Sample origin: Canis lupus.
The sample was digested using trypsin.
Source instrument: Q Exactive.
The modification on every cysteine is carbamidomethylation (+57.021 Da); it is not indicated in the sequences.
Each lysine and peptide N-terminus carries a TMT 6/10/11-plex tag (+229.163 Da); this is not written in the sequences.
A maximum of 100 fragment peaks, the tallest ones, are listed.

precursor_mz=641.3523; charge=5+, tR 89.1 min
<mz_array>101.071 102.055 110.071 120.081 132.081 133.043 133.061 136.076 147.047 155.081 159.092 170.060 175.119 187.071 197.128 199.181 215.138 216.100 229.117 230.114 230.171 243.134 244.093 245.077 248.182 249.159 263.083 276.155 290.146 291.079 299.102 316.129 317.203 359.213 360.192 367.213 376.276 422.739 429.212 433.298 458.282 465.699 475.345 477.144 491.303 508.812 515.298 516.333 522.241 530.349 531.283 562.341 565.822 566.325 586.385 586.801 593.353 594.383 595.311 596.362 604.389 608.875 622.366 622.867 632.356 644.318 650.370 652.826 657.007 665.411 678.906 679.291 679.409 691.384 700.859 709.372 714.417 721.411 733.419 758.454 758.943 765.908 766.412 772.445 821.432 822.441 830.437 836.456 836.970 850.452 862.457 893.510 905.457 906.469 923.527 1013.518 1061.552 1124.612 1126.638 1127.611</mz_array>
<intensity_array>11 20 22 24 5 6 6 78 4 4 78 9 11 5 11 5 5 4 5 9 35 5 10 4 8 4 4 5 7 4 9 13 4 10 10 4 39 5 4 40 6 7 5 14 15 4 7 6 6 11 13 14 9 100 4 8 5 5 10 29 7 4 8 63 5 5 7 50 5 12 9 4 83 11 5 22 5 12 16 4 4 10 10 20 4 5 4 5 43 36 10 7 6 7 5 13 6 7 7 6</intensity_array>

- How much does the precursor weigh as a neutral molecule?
  Neutral mass: 3201.725 Da; formula: (m/z − 1.00728) × 5.

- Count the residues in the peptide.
  The peptide has 22 residues.

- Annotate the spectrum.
  376.28: y1 +K, 433.30: y2 +G, 596.36: y3 +Y, 733.42: y4 +H, 367.21: y4 2+, 862.46: y5 +E, 1061.55: y7 +AQ, 531.28: y7 2+, 595.31: y8 2+ +Q, 652.83: y9 2+ +N(+0.98), 709.37: y10 2+ +L, 765.91: y11 2+ +L, 830.44: y12 2+ +E, 317.20: b1 +S, 508.81: b6 2+, 566.33: b7 2+ +D, 622.87: b8 2+ +L, 679.41: b9 2+ +I, 772.45: b10 2+ +W, 836.97: b11 2+ +E, 893.51: b12 2+ +L, 586.80: y8-NH3 2+, 644.32: y9-NH3 2+, 700.86: y10-NH3 2+, 821.43: y12-H2O 2+, 215.14: internal-EL-CO, 229.12: internal-DL, 243.13: internal-EL, 244.09: internal-N(+0.98)Q, 245.08: internal-ED, 316.13: internal-WE, 429.21: internal-IWE, 101.07: imm. Q, 102.06: imm. E, 110.07: imm. H, 136.08: imm. Y, 159.09: imm. W, 230.17: intact tag, 766.41: y11 2+ isotope

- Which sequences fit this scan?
  SVGGKEDLIWELLN(+0.98)QAQEHYGK (95%)

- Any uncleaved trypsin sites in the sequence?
  The missed-cleavage count is 1, with no cut after K5.